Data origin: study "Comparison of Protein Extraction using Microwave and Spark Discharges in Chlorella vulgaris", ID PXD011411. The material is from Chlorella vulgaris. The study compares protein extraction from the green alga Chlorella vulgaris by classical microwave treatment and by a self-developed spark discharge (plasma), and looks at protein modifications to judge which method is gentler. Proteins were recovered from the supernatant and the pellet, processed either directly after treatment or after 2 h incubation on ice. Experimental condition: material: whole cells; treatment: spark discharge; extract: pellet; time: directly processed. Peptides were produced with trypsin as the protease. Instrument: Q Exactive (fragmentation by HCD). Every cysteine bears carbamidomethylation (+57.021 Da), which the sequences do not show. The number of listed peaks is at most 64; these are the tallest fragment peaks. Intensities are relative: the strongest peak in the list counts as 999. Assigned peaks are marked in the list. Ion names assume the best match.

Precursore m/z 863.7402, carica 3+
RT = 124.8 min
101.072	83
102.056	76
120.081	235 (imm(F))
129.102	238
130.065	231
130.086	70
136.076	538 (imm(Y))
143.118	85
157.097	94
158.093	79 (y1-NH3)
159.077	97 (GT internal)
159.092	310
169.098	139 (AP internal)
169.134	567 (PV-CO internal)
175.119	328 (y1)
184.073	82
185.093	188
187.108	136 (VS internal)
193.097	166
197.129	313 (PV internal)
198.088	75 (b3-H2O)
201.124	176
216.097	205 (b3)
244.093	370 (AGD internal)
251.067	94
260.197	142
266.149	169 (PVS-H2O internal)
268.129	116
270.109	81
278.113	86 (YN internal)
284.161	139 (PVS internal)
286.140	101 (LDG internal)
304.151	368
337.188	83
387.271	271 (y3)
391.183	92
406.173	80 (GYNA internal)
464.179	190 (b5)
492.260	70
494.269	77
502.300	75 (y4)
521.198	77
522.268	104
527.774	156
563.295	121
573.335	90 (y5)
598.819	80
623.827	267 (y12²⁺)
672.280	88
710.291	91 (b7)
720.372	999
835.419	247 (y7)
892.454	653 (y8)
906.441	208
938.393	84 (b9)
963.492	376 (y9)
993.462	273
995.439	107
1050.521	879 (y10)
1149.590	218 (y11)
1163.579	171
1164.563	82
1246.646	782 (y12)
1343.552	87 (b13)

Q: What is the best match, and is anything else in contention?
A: {"GGTM(ox)TM(ox)VLDGYNAPVSAGDFADLVR": "firm"}

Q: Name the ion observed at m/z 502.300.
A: m/z 502.300 is y4: the last 4 residues (DLVR), charge 1+.

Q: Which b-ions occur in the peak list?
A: b3, b5, b7, b9 and b13.

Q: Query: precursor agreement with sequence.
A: Calculation gives m/z 863.7368, hence an error of +3.9 ppm.